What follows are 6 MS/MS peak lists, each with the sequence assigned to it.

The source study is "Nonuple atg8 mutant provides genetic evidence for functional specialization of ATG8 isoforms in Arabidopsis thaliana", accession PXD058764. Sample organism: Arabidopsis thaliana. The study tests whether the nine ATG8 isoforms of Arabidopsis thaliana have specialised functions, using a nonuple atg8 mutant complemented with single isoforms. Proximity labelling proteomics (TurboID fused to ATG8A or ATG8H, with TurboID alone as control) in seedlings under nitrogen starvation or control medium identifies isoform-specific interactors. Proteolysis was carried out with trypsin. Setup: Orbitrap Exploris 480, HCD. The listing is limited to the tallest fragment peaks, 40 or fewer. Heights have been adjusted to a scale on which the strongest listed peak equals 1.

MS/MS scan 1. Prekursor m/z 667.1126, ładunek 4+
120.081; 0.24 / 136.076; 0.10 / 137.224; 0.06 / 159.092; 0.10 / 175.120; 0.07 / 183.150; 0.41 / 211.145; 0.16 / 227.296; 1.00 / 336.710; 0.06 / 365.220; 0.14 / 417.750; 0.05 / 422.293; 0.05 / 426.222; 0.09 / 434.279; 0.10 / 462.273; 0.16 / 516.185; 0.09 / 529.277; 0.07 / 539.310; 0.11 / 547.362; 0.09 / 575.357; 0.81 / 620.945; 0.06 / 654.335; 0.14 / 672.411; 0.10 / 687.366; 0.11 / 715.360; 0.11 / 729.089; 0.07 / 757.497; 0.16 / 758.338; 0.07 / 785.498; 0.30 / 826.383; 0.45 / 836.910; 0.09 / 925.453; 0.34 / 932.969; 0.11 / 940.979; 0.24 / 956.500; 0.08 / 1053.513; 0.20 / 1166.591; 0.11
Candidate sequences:
1. LPPGPIPIPIFGNWLQVGDDLNHR | 95%
Backbone bonds with an ion: 14 of 23
Precursor neutral mass: 2664.421 Da
Fragment ions:
mz,ion
175.120,y(1)
426.222,y(3)
539.310,y(4)
654.335,y(5)
826.383,y(7)
925.453,y(8)
1053.513,y(9)
1166.591,y(10)
940.979,y(16)^2
211.145,b(2)
365.220,b(4)
462.273,b(5)
575.357,b(6)
672.411,b(7)
785.498,b(8)
183.150,a(2)
434.279,a(5)
547.362,a(6)
757.497,a(8)
529.277,int. PIFGN
715.360,int. PIFGNW
120.081,imm. F
159.092,imm. W

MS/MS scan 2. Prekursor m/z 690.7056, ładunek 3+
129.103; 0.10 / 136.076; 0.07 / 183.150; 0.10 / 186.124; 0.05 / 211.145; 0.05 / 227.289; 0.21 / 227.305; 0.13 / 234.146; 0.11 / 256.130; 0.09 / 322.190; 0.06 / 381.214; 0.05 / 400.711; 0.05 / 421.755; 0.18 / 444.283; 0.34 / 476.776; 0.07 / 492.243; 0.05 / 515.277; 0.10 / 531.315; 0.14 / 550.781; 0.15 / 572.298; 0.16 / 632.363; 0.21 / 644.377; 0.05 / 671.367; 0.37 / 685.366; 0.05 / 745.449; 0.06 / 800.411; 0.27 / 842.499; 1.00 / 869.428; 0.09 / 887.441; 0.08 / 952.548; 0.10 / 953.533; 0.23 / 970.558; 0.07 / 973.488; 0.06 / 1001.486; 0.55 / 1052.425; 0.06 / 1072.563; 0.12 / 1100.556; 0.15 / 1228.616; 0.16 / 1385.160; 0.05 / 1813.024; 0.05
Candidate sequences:
1. RNIMGVESNVQPLTSPLSK | 99%
Backbone bonds with an ion: 13 of 18
Precursor neutral mass: 2069.095 Da
Fragment ions:
mz,ion
234.146,y(2)
444.283,y(4)
531.315,y(5)
632.363,y(6)
745.449,y(7)
842.499,y(8)
421.755,y(8)^2
970.558,y(9)
515.277,b(4)
572.298,b(5)
671.367,b(6)
800.411,b(7)
400.711,b(7)^2
887.441,b(8)
1001.486,b(9)
1100.556,b(10)
550.781,b(10)^2
1228.616,b(11)
129.103,y(1)-18
952.548,y(9)-18
953.533,y(9)-17
476.776,y(9)-18^2
869.428,b(8)-18
492.243,b(9)-18^2
973.488,a(9)
1072.563,a(10)
183.150,int. PL-28
211.145,int. PL

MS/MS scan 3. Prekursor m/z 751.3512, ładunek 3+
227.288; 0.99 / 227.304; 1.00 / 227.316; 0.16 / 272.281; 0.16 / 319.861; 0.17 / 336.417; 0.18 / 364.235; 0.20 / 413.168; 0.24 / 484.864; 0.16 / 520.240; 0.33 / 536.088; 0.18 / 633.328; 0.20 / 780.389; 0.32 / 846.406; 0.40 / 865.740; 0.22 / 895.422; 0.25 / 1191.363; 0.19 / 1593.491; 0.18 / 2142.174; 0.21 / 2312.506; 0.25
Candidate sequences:
1. LLHYC(mmts)GLPAEDVDFINSDGK | 90%
Backbone bonds with an ion: 6 of 19
Precursor neutral mass: 2251.032 Da
Fragment ions:
mz,ion
520.240,y(5)
633.328,y(6)
780.389,y(7)
895.422,y(8)
364.235,b(3)
846.406,b(7)
413.168,int. PAED

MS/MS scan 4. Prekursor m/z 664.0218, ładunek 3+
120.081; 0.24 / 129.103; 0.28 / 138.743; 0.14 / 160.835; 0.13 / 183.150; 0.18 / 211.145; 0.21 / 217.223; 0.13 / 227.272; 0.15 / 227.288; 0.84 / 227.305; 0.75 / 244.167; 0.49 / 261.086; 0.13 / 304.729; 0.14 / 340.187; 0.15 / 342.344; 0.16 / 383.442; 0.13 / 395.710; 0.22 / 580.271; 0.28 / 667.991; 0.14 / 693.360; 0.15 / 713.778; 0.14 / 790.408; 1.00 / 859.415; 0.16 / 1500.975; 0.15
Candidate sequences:
1. ILFEETGSPLIPLEEFR | 90%
Backbone bonds with an ion: 4 of 16
Precursor neutral mass: 1989.044 Da
Fragment ions:
mz,ion
580.271,y(4)
693.360,y(5)
395.710,y(6)^2
790.408,b(7)
859.415,b(8)-18
340.187,int. PLE
120.081,imm. F

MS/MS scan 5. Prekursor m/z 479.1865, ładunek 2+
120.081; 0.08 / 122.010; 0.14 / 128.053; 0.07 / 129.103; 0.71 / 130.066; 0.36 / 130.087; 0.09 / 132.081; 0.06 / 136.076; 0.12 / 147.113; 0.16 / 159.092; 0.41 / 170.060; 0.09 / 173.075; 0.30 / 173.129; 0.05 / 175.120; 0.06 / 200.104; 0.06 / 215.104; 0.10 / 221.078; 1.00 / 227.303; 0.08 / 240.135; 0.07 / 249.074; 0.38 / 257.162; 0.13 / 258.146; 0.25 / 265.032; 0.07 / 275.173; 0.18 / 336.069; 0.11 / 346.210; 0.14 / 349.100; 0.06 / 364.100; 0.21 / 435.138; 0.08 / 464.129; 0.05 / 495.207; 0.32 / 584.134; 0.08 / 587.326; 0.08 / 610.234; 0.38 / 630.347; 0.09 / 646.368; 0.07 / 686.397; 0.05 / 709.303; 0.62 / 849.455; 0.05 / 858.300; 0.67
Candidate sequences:
1. VC(mmts)VDC(mmts)AQK | 99%
Backbone bonds with an ion: 7 of 7
Precursor neutral mass: 956.358 Da
Fragment ions:
mz,ion
147.113,y(1)
275.173,y(2)
346.210,y(3)
495.207,y(4)
610.234,y(5)
709.303,y(6)
858.300,y(7)
249.074,b(2)
129.103,y(1)-18
130.087,y(1)-17
257.162,y(2)-18
258.146,y(2)-17
221.078,a(2)
200.104,int. AQ
215.104,int. VD
265.032,int. DC(mmts)
336.069,int. DC(mmts)A
349.100,int. C(mmts)AQ
364.100,int. C(mmts)VD
435.138,int. VDC(mmts)A
464.129,int. DC(mmts)AQ

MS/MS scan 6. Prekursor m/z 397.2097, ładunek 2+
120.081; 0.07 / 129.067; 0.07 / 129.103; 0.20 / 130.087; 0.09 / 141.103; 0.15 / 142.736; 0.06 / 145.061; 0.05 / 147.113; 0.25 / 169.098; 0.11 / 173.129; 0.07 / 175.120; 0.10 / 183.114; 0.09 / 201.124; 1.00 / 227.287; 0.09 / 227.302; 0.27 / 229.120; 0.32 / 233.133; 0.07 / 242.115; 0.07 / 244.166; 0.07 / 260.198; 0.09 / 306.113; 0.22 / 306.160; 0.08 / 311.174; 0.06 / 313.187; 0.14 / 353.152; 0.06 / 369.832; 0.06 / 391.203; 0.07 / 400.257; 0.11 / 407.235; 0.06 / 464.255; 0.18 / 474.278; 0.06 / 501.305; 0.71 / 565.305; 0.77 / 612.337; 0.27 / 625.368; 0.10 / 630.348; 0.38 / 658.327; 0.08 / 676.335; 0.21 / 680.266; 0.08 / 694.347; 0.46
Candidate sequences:
1. VETGM(ox)IK | 99%
Backbone bonds with an ion: 6 of 6
Precursor neutral mass: 792.405 Da
Fragment ions:
mz,ion
147.113,y(1)
260.198,y(2)
407.235,y(3)
464.255,y(4)
565.305,y(5)
694.347,y(6)
229.120,b(2)
129.103,y(1)-18
130.087,y(1)-17
400.257,y(4)-64
501.305,y(5)-64
630.348,y(6)-64
676.335,y(6)-18
201.124,a(2)
306.113,int. TGM(ox)